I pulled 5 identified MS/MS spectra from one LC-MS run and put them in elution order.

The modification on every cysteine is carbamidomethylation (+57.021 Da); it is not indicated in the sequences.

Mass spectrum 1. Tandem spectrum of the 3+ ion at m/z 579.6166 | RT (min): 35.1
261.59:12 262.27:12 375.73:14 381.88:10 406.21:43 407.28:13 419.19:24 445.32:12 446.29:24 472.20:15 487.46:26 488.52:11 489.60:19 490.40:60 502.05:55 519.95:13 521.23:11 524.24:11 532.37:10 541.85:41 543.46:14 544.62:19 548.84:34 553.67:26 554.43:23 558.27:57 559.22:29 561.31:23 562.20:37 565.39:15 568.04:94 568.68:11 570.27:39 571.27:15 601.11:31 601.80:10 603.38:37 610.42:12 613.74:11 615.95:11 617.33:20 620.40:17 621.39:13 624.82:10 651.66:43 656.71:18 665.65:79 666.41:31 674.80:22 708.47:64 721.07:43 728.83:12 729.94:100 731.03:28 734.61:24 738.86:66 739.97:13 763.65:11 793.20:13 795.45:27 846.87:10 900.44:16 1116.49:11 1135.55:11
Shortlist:
  FLQDHGSDSFLAEHK(+6.02), confident, 99%
Modifications: a heavy SILAC label on K15; Error: +1.1 ppm; From protein: Peptidyl-prolyl cis-trans isomerase FKBP3 (Fkbp3, Q62446); Protein's organism: Mus musculus
Identified fragments:
y6 2+ 375.73
y3 or y7 2+ 419.19
y4-H2O 472.20
y4 490.40
y10 2+ 548.84
b10 2+ 568.04
y5 603.38
y11 2+ 617.33
y12 2+ 674.80
y13 2+ 738.86
b14 2+ 793.20
y14 2+ 795.45
b8 900.44
b10-H2O 1116.49

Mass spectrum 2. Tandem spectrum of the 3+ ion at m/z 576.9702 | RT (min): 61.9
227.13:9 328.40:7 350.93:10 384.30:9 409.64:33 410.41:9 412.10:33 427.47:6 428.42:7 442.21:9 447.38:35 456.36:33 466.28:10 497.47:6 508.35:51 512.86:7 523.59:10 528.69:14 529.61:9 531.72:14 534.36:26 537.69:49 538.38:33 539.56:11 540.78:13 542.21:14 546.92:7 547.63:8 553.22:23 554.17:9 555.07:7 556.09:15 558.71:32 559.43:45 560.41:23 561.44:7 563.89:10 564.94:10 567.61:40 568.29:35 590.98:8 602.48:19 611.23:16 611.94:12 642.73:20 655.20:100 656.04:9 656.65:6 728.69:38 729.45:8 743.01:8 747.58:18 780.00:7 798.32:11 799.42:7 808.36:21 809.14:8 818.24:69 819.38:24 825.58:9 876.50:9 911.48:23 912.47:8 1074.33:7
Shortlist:
  ITHPVYSLYFPEEK(+6.02), probable, 85%
Modifications: a heavy SILAC label on K14; Error: +1.3 ppm; From protein: Translocation protein SEC63 homolog (Sec63, Q8VHE0); Protein's organism: Mus musculus
Identified fragments:
y5 2+ 328.40
y6 2+ 409.64
b8-H2O 2+ 447.38
b8 2+ 456.36
y7 2+ 466.28
y4 508.35
b9-H2O 2+ 528.69
b9 2+ 537.69
b10-H2O 2+ 602.48
b10 2+ 611.23
y5 655.20
y5 iso1 656.04
b13-H2O 2+ 780.00
b7 798.32
b7 iso1 799.42
y13 2+ 808.36
y6 818.24
y6 iso1 819.38
b8 911.48
b8 iso1 912.47
b9 1074.33

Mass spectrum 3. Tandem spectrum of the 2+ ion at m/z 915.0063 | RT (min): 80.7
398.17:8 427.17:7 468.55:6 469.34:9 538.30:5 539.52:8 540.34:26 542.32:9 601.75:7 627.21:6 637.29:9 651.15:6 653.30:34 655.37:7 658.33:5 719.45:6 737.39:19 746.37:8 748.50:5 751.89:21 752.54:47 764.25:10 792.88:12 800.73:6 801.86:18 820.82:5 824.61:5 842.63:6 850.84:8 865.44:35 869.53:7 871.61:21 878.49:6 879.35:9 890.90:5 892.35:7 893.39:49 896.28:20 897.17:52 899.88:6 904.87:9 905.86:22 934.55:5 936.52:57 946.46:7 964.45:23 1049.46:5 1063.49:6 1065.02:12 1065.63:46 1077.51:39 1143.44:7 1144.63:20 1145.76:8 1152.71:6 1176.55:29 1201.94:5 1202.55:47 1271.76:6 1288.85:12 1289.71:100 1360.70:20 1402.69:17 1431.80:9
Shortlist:
  LIEALSHEAIVLAACGR(+6.02), confident, 99%
Modifications: a heavy SILAC label on R17; Error: +0.4 ppm; From protein: Protein RCC2 (Rcc2, Q8BK67); Protein's organism: Mus musculus
Identified fragments:
y3 398.17
b4 427.17
b5 or y5 540.34
y11 2+ 601.75
b6 627.21
y6 653.30
y14 2+ 737.39
b7-H2O 746.37
y7 752.54
b7 764.25
y15-H2O 2+ 792.88
y15 2+ 801.86
y8 865.44
b8 893.39
parent-H2O 2+ 905.86
y9 936.52
b9-H2O 946.46
b9 964.45
a10 1049.46
y10 1065.63
b10 1077.51
b11 1176.55
y11 1202.55
y12 or b12 1289.71
b13 1360.70
y13 1402.69
b14 1431.80

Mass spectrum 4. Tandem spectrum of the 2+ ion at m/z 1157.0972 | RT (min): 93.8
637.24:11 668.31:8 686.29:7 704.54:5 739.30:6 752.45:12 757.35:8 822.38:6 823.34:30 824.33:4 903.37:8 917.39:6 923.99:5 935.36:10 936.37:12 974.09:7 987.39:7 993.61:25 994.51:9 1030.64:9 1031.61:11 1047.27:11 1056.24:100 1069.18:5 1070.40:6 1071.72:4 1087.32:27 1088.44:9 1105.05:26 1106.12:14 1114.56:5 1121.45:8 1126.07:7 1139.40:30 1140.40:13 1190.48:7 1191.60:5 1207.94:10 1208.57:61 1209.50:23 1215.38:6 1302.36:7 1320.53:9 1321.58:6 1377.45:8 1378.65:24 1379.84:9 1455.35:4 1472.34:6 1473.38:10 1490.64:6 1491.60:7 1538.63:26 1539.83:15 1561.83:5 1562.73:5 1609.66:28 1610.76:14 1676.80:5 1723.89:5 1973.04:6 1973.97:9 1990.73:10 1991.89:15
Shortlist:
  TTPYQIACGISQGLADNTVVAK(+6.02), confident, 99%
Modifications: a heavy SILAC label on K22; Error: +0.9 ppm; From protein: Threonine--tRNA ligase 1, cytoplasmic (Tars1, Q9D0R2); Protein's organism: Mus musculus
Identified fragments:
y6 637.24
b6-H2O 686.29
y7 752.45
b7-H2O 757.35
y8 823.34
y8 iso1 824.33
b8-H2O 917.39
b8 935.36
y9 936.37
y10 993.61
y10 iso1 994.51
y20 2+ 1056.24
b10-H2O 1087.32
y11 1121.45
y12-H2O 1190.48
y12-H2O iso1 1191.60
y12 1208.57
y12 iso1 1209.50
b12-H2O 1302.36
b12 1320.53
b13 1377.45
y14 1378.65
y14 iso1 1379.84
b14 1490.64
b14 iso1 1491.60
y15 1538.63
b15 1561.83
b15 iso1 1562.73
y16 1609.66
y16 iso1 1610.76
b16 1676.80
b19 1990.73
b19 iso1 1991.89

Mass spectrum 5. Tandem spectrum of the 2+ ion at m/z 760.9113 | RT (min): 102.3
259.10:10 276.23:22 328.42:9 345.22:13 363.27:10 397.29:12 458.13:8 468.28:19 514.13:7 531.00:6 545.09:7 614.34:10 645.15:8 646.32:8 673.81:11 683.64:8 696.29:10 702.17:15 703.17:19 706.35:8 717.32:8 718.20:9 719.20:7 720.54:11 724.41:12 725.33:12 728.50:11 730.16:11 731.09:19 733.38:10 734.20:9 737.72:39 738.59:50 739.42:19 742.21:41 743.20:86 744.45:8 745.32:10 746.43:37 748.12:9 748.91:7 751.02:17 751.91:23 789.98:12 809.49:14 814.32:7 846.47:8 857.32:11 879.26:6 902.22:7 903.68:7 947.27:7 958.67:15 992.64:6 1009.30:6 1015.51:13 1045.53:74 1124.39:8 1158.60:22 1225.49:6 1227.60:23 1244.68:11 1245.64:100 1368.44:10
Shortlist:
  FQSISTEFLALMK(+6.02), confident, 99%
Modifications: a heavy SILAC label on K13; Error: +1.9 ppm; From protein: Cytoplasmic dynein 1 heavy chain 1 (Dync1h1, Q9JHU4); Protein's organism: Mus musculus
Identified fragments:
b2-NH3 259.10
b2 276.23
b3-H2O 345.22
b3 363.27
y3 397.29
b4-H2O 458.13
y4 468.28
y11-H2O 2+ 614.34
y6 728.50
parent-H2O 2+ 751.91
y8 958.67
y9 1045.53
y10 1158.60
y11 1245.64

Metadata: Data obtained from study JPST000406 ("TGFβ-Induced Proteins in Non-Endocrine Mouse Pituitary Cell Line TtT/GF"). The sample material stems from Mus musculus. Sample conditions: strain: TtT/GF; material: cultured cells; silac mix: vehicle (light) and TGFβ (heavy); fraction: fraction 9. Proteins were proteolysed with trypsin. Run on LTQ Orbitrap. Fragment tolerance: 0.5 m/z.